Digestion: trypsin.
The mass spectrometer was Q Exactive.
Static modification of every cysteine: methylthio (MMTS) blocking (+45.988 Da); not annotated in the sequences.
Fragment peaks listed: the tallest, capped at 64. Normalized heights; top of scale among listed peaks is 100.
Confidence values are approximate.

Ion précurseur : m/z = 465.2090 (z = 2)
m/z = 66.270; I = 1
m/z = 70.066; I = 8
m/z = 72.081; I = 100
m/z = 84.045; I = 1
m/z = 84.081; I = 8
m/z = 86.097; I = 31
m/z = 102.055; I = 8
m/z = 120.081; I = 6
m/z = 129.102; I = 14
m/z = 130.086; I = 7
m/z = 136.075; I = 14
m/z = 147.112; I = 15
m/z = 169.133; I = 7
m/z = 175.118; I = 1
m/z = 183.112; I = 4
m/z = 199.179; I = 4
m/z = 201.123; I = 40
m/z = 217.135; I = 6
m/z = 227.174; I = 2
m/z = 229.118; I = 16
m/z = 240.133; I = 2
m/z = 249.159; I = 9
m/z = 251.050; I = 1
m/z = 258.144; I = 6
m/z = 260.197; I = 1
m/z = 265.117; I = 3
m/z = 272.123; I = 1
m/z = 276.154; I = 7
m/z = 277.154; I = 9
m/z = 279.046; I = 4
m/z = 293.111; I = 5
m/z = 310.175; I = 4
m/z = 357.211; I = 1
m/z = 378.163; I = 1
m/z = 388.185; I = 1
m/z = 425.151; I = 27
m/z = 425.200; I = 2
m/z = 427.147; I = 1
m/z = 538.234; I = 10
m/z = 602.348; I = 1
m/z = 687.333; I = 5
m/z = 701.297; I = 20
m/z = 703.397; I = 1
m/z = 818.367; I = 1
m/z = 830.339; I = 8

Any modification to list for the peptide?
No modifications to list.

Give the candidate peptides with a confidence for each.
VEYICEK (prob. 0.99)

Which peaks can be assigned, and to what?
147.11 y_1 +K; 276.15 y_2 +E; 425.15 y_3 +C; 538.23 y_4 +I; 701.30 y_5 +Y; 830.34 y_6 +E; 229.12 b_2 +VE; 129.10 y_1-H2O; 130.09 y_1-NH3; 258.14 y_2-H2O; 201.12 a_2; 249.16 int YI-CO; 251.05 int CE-CO; 265.12 int EY-CO; 277.15 int YI; 279.05 int CE; 293.11 int EY; 72.08 immonium V; 84.05 immonium E-H2O; 84.08 immonium K-NH3; 86.10 immonium L/I; 102.06 immonium E; 136.08 immonium Y

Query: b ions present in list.
b2.

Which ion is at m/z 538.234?
The ion y_4 gives the peak at m/z 538.234; it corresponds to the last 4 residues (ICEK), charge 1+.

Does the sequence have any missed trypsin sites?
No.

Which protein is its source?
Serine hydroxymethyltransferase, cytosolic (SHM2, P37291), residues 364 to 370.